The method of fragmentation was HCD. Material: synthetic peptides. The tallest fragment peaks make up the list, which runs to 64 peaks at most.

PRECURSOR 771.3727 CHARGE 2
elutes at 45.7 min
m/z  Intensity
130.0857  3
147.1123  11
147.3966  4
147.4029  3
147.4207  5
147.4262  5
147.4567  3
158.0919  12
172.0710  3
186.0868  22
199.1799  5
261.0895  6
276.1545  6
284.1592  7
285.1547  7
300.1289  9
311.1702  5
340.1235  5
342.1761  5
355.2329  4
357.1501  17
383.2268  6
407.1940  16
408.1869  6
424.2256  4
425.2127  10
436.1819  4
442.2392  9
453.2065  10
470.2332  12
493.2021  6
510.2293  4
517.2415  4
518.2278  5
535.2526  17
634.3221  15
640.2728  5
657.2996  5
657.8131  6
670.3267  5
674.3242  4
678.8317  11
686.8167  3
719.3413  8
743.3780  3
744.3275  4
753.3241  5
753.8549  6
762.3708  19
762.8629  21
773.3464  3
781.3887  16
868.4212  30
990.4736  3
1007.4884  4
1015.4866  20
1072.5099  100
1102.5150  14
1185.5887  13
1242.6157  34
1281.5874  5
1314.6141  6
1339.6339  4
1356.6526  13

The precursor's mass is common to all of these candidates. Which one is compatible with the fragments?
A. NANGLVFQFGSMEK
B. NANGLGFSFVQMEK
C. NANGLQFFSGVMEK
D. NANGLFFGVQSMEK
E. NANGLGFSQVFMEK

Answer B: NANGLGFSFVQMEK. How many b and y ions does each candidate match? 12 for A, 19 for B, 12 for C, 12 for D and 16 for E.

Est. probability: 0.99
Assigned peaks: 130.0857 [y(1)-NH3] | 147.1123 [y(1)] | 158.0919 [a(2)] | 172.0710 [int(NG)] | 186.0868 [b(2)] | 261.0895 [int(ME)] | 276.1545 [y(2)] | 285.1547 [int(NGL)] | 300.1289 [b(3)] | 340.1235 [b(4)-NH3] | 342.1761 [int(NGLG)] | 357.1501 [b(4)] | 407.1940 [y(3)] | 442.2392 [a(5)] | 453.2065 [b(5)-NH3] | 470.2332 [b(5)] | 510.2293 [b(6)-NH3] | 517.2415 [y(4)-H2O] | 518.2278 [y(4)-NH3] | 535.2526 [y(4)] | 634.3221 [y(5)] | 657.2996 [b(7)-NH3] | 674.3242 [b(7)] | 678.8317 [y(12)^2+] | 744.3275 [b(8)-NH3] | 762.3708 [parent-H2O^2+] | 762.8629 [parent-NH3^2+] | 781.3887 [y(6)] | 868.4212 [y(7)] | 990.4736 [b(10)-NH3] | 1007.4884 [b(10)] | 1015.4866 [y(8)] | 1072.5099 [y(9)] | 1185.5887 [y(10)] | 1242.6157 [y(11)] | 1339.6339 [y(12)-NH3] | 1356.6526 [y(12)]